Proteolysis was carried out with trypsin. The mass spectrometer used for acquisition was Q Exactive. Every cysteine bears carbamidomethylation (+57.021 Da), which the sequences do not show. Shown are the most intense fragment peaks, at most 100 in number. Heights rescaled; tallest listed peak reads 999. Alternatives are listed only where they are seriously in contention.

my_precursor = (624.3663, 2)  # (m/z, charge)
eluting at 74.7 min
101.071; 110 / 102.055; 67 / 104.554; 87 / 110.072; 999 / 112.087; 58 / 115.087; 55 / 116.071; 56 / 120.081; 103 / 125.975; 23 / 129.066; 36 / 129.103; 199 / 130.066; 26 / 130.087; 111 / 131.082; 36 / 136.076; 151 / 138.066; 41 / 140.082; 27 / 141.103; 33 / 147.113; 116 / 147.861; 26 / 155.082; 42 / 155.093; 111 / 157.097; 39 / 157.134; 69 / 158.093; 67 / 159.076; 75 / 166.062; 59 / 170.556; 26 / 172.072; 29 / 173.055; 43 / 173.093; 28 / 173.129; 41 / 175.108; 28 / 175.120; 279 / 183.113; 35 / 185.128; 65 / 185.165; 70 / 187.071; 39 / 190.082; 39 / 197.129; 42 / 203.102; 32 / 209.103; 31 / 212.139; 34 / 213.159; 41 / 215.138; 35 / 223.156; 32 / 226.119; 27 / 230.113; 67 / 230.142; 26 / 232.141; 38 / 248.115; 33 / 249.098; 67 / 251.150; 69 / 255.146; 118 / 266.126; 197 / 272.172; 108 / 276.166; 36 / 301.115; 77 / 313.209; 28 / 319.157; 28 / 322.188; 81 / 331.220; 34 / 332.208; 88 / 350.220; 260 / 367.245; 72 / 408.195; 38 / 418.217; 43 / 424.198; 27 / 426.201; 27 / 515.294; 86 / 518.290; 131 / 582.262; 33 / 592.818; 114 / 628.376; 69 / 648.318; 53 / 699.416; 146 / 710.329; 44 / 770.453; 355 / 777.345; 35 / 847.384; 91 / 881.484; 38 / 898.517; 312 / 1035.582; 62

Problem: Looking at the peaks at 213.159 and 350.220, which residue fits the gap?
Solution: The observed gap, 137.061, agrees with the residue mass of histidine (H), 137.059.

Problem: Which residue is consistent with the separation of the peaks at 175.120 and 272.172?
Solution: Peak-to-peak difference 97.052; matches proline (P), residue mass 97.053.

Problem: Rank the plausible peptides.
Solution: VLHQAALGSVPR
Estimated probability: 0.99

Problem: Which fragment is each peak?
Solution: 101.071: immonium Q; 110.072: immonium H; 112.087: immonium R-NH3; 157.134: internal AL-CO; 158.093: y1-NH3; 175.120: y1; 185.128: internal AL; 185.165: a2; 197.129: internal VP; 213.159: b2; 223.156: internal LH-CO; 251.150: internal LH; 255.146: y2-NH3; 266.126: internal HQ; 272.172: y2; 332.208: b3-H2O; 350.220: b3; 515.294: y5; 518.290: y10²⁺; 628.376: y6; 699.416: y7; 770.453: y8; 881.484: y9-NH3; 898.517: y9; 1035.582: y10

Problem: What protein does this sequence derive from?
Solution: VI polysaccharide biosynthesis protein VipB/tviC (vipB_2, A0ABR4RJ59), residues 95 to 106; number of other genes with the same peptide: 1.

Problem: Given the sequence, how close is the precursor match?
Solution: Error +2.8 ppm vs. calculated m/z 624.3646.

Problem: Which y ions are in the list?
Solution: y1, y2, y5, y6, y7, y8, y9 and y10.